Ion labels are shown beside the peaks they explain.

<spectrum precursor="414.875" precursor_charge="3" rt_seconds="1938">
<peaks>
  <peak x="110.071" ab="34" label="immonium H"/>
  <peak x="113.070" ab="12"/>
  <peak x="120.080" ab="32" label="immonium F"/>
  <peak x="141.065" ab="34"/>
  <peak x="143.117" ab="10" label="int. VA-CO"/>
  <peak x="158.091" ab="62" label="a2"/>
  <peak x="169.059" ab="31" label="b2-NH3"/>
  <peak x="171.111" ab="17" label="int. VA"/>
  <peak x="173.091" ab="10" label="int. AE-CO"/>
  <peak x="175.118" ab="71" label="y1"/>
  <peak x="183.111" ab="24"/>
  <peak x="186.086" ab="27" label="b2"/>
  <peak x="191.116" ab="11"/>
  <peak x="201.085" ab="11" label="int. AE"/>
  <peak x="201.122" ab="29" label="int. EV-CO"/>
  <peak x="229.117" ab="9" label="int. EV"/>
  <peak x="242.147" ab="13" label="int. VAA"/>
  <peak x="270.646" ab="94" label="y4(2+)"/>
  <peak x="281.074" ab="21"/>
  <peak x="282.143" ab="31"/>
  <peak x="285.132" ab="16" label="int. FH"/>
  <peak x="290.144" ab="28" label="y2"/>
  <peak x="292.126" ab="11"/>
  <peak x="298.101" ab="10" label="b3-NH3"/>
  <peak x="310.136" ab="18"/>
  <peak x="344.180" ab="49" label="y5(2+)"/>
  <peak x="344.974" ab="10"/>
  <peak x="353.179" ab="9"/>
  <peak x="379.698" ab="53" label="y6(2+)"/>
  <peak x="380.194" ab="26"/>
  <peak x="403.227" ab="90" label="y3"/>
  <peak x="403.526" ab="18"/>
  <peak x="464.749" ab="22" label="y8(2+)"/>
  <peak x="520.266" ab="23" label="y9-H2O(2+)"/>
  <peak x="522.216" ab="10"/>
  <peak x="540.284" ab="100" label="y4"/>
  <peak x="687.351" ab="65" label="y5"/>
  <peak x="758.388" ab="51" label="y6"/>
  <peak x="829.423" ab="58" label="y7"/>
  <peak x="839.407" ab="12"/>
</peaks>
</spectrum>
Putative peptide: NAEVAAFHLDR (99%)
PTMs: none
Chemical formula: C54H83N17O17
From protein: Glycosaminoglycan xylosylkinase (FAM20B, O75063)
Protein's organism: Homo sapiens
Residues whose order the peaks leave open: N1-A2

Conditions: Sample from Homo sapiens. Method used for fragmentation: HCD.